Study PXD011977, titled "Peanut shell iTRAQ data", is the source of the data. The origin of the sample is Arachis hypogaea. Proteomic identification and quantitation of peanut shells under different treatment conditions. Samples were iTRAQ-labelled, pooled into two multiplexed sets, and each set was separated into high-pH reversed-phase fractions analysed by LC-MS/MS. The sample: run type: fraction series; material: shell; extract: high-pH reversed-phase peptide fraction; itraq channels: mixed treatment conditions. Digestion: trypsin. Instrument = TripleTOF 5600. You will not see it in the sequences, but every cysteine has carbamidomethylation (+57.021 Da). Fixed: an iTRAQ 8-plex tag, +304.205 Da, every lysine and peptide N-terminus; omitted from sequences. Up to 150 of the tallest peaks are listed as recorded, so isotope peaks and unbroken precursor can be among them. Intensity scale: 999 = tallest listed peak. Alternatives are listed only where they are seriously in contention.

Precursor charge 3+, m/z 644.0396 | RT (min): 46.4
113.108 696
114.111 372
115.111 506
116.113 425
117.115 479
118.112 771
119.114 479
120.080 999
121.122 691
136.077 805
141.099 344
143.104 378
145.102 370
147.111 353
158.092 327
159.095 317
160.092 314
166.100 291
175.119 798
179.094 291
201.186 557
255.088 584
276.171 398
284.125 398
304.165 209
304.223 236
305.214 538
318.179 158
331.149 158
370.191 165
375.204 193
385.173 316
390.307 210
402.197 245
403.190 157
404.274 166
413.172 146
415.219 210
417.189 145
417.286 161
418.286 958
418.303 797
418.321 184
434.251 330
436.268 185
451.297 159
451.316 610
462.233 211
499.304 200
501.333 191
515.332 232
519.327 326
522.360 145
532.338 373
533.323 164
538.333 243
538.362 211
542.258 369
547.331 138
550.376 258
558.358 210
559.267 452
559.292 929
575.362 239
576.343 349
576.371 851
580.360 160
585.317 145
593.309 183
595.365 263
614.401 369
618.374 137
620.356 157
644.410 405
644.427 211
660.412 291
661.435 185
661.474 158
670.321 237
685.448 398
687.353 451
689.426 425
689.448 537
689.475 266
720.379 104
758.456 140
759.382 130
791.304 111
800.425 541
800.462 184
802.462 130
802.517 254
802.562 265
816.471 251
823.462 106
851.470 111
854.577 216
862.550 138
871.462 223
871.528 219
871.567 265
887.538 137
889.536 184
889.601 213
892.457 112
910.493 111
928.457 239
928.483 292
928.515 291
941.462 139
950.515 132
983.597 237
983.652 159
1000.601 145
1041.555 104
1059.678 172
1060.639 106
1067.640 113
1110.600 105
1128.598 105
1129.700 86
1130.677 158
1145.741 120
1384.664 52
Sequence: LTGILSLGALQPGETR, probability 99%
PTMs: only the fixed ones; Formula: C78[13C]7H148N23[15N]O26; Monoisotopic mass: 1929.1202 Da; Order taken from the database: T2-G3, G13-E14
Explained peaks:
113.11 reporter
114.11 reporter
115.11 reporter
116.11 reporter
117.12 reporter
118.11 reporter
119.11 reporter
121.12 reporter
158.09 y1-NH3
175.12 y1
276.17 y2
284.13 PGE internal
305.21 tag ion
385.17 PGET internal
390.31 a1
418.30 b1
462.23 y4
501.33 b2-H2O
542.26 y5-NH3
558.36 b3-H2O
559.29 y5
576.37 b3
670.32 y6-NH3
687.35 y6
689.45 b4
800.43 y7
871.46 y8
871.57 b6-H2O
910.49 y9-H2O
928.48 y9
1041.56 y10
1059.68 b8
1110.60 y11-H2O
1128.60 y11